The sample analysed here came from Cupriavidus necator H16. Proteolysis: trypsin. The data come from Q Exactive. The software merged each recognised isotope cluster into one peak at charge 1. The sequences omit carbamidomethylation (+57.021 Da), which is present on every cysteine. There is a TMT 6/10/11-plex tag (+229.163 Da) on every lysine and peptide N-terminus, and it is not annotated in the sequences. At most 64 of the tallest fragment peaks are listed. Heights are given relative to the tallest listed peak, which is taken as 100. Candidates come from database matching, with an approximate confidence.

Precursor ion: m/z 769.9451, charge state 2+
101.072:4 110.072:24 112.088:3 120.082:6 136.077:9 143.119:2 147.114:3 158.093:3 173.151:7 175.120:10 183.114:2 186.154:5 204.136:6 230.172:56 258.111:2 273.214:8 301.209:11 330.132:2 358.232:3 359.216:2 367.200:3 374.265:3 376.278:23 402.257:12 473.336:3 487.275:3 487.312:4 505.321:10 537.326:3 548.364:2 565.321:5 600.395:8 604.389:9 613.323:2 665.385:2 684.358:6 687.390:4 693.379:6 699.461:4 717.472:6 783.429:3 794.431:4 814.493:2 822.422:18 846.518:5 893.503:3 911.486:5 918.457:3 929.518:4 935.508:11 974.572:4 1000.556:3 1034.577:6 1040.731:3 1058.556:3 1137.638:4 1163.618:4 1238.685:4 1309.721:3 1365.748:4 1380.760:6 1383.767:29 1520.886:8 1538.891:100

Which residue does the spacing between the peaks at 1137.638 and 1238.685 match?
Here the gap is 101.047, a match for threonine (T) with its residue mass of 101.048.

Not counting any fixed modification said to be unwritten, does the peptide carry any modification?
Yes. To report: deamidation on Q8.

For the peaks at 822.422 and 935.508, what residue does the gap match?
The interval measures 113.086 and matches leucine or isoleucine (L/I), residue mass 113.084.

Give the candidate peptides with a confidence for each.
ATYQEIVQ[Deamidated]K
Chance of being right: 99%

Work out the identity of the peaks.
{"y1": 376.278, "y2": 505.321, "y3": 604.389, "y4": 717.472, "y5": 846.518, "y6": 974.572, "y7": 1137.638, "y8": 1238.685, "b1": 301.209, "b2": 402.257, "b3": 565.321, "b4": 693.379, "b5": 822.422, "b6": 935.508, "b7": 1034.577, "b8": 1163.618, "y2-H2O": 487.312, "y4-H2O": 699.461, "a1": 273.214, "a2": 374.265, "a3": 537.326, "a4": 665.385, "a5": 794.431, "p": 1538.891, "imm(Q)": 101.072, "imm(Y)": 136.077, "tag ion": 230.172}